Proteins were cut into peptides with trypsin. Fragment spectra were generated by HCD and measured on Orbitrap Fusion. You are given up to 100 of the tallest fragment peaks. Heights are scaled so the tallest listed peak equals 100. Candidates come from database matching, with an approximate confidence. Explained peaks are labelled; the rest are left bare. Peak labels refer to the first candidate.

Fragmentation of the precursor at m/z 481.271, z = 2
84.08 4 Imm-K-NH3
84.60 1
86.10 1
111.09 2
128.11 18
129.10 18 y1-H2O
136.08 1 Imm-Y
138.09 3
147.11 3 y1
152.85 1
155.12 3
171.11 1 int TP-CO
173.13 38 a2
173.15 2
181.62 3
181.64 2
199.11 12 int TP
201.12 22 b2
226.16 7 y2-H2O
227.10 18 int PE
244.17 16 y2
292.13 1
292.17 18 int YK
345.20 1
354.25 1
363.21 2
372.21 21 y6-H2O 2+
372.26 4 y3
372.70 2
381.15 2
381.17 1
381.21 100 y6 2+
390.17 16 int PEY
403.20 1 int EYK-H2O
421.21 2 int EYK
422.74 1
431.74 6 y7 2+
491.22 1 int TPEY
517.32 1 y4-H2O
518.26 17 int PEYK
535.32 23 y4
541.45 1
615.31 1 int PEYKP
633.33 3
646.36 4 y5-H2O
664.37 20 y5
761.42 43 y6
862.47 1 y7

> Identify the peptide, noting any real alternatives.
VTPEYKPK
Reliability: firm, 99%

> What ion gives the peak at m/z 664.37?
The peak at m/z 664.37 belongs to y5, i.e. the last 5 residues (EYKPK), charge 1+.

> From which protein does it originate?
ATP synthase subunit d, mitochondrial (At3g52300, Q9FT52), residues 95 to 102 (shared; other genes: 1).

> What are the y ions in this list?
y1, y2, y3, y4, y5, y6 and y7.

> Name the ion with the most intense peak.
It is y6 2+ at m/z 381.21: the last 6 residues (PEYKPK), charge 2+.